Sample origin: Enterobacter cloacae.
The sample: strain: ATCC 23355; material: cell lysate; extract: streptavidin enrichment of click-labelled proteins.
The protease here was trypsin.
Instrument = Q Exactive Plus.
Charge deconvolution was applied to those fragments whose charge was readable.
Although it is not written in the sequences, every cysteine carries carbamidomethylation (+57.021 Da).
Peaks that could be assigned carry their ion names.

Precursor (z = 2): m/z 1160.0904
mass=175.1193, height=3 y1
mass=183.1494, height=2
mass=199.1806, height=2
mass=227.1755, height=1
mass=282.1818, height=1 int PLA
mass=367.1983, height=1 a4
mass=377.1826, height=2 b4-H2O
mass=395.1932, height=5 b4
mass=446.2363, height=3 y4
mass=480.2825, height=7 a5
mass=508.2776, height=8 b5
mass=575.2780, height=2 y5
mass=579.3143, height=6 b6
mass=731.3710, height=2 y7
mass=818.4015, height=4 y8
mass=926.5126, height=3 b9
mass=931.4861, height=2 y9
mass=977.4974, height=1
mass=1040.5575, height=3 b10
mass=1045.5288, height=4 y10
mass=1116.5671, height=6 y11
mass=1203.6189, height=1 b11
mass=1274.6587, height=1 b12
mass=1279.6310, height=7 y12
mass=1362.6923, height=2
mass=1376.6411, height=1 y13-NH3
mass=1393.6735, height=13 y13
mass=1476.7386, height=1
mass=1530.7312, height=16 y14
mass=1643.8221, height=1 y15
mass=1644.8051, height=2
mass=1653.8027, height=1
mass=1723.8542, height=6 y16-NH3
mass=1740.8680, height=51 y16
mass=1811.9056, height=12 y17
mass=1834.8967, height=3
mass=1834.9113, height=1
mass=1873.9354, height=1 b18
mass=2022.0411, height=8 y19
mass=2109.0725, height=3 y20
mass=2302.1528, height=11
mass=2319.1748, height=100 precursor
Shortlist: {"[-17.0265]-QVSPLAPLHNYANLSGVEAAER": "99%"}
Mods: cyclisation to pyroglutamate on the N-terminus | Mass error: +0.3 ppm | Source protein: Propionate kinase (tdcD, A0AB37VEV4) | Order taken from the database: Q1-V2, G16-V17, A19-E21